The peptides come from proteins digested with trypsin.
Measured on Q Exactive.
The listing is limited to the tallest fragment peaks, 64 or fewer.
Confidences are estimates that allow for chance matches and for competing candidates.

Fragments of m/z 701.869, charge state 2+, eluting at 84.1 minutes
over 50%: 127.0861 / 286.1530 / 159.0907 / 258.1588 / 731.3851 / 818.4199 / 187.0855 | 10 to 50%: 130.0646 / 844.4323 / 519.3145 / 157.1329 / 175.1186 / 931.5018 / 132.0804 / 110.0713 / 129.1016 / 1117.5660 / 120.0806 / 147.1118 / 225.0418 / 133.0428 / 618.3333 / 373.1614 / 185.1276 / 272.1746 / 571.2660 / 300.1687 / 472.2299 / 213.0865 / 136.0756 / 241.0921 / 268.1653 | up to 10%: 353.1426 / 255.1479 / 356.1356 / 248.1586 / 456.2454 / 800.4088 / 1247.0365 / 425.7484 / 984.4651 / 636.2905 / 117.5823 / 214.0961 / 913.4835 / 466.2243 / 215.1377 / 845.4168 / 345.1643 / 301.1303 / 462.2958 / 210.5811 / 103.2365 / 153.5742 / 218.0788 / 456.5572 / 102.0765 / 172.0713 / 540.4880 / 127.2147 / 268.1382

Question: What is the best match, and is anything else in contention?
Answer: VWWLSPDGTLTK
How sure: 0.99
Runners-up: none in contention

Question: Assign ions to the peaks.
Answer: 129.1016 y1-18 | 147.1118 y1 | 159.0907 Imm-W | 213.0865 int PD | 215.1377 int TL | 248.1586 y2 | 258.1588 a2 | 272.1746 int WL-28 | 286.1530 b2 | 300.1687 int WL | 373.1614 int WW | 472.2299 b3 | 519.3145 y5 | 731.3851 y7 | 800.4088 y8-18 | 818.4199 y8 | 931.5018 y9